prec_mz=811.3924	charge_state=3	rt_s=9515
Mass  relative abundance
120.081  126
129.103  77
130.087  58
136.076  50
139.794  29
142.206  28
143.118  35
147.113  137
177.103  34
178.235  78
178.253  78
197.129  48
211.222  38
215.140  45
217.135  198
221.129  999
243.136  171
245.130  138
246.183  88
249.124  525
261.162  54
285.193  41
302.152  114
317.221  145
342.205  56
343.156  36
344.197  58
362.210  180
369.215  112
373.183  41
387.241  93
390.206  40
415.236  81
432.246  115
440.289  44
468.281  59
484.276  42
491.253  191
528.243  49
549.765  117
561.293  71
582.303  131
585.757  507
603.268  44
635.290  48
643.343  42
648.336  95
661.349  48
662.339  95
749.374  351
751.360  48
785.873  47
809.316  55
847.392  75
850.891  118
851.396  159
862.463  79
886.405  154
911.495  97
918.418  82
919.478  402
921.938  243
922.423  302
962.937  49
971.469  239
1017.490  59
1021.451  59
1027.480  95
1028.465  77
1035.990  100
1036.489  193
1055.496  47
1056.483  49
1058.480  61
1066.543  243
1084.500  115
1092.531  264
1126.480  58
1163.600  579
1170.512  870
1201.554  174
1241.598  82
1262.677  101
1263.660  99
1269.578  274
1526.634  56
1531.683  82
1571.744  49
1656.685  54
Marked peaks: {"221.129": "a2", "1170.512": "b11", "1163.600": "y11", "249.124": "b2", "919.478": "y9", "749.374": "y7", "1269.578": "b12", "1092.531": "y21^2", "1066.543": "y10", "921.938": "y18^2", "971.469": "y19^2", "217.135": "internal PF-CO", "1036.489": "y20^2+i", "491.253": "b4", "362.210": "b3", "243.136": "internal LE", "851.396": "y16^2+i", "886.405": "y17^2", "317.221": "y3", "245.130": "internal PF", "147.113": "y1", "582.303": "y11^2", "120.081": "immonium F", "850.891": "y16^2", "432.246": "y4", "302.152": "internal PFG", "1262.677": "y12", "1035.990": "y20^2", "662.339": "y6", "1027.480": "y20-NH3^2", "246.183": "y2", "415.236": "internal PFGI", "862.463": "y8", "129.103": "y1-H2O", "561.293": "y5", "130.087": "y1-NH3", "344.197": "b3-H2O", "342.205": "internal LEV", "261.162": "internal FL", "661.349": "b6", "197.129": "internal VP", "1055.496": "b10", "215.140": "internal LE-CO", "643.343": "b6-H2O", "390.206": "internal FLE"}
What it could be:
#1 TFLEVAAGIDDVPFGISTEDAVK with a potassium ion in place of a proton (+37.956 Da) (unlocalised) (prob. 90%)
Source protein: Protein disulfide-isomerase 2 (pdi-2, Q17770) | Precursor neutral mass: 2431.155 Da

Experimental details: organism=Caenorhabditis elegans. Recorded for this sample: material: whole body; genotype: wild type; treatment: Pseudomonas lurida MYb11; time: 12 h post L4 (young adult); medium: peptone-free medium plates. The protease used was trypsin. The instrument was Orbitrap Fusion Lumos, and the fragmentation method was HCD.